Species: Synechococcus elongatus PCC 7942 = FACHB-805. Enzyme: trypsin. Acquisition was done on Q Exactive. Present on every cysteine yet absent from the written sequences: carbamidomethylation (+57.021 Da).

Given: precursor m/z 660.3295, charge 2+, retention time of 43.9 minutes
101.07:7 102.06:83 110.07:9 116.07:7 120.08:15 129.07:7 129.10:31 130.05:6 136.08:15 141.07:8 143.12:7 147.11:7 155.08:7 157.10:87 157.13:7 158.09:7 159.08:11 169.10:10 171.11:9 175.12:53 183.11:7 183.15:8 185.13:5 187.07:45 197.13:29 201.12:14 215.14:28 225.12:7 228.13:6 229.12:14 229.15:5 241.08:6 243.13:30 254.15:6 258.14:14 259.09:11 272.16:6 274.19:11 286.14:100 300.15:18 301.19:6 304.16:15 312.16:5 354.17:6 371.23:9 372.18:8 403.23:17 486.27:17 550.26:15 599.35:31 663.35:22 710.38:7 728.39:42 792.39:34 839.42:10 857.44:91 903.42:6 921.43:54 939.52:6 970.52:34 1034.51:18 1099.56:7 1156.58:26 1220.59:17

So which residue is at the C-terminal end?
Arginine (R)

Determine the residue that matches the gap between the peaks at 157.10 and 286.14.
The match is glutamate (E): gap 129.04, residue mass 129.04.

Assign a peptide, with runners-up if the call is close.
VGEIEELM(+15.99)VER - near certain

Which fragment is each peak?
m/z 286.14: b3
m/z 857.44: y7-CH4SO
m/z 157.10: b2
m/z 102.06: immonium E
m/z 921.43: y7
m/z 175.12: y1
m/z 728.39: y6-CH4SO
m/z 970.52: y8-CH4SO
m/z 792.39: y6
m/z 129.10: a2
m/z 599.35: y5-CH4SO
m/z 1156.58: y10-CH4SO
m/z 663.35: y5
m/z 1034.51: y8
m/z 300.15: GEI internal
m/z 486.27: y4-CH4SO
m/z 403.23: y3
m/z 1220.59: y10
m/z 550.26: y4
m/z 304.16: y2
m/z 258.14: a3
m/z 372.18: EIE internal
m/z 158.09: y1-NH3
m/z 1099.56: y9-CH4SO
m/z 354.17: EIE-H2O internal
m/z 903.42: y7-H2O

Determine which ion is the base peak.
m/z 286.14 represents b3, namely the first 3 residues (VGE), charge 1+.

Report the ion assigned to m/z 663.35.
Ion y5 is the peak at m/z 663.35: the last 5 residues (LMVER), charge 1+.

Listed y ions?
y1, y2, y3, y4, y5, y6, y7, y8 and y10.

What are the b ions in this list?
b2 and b3.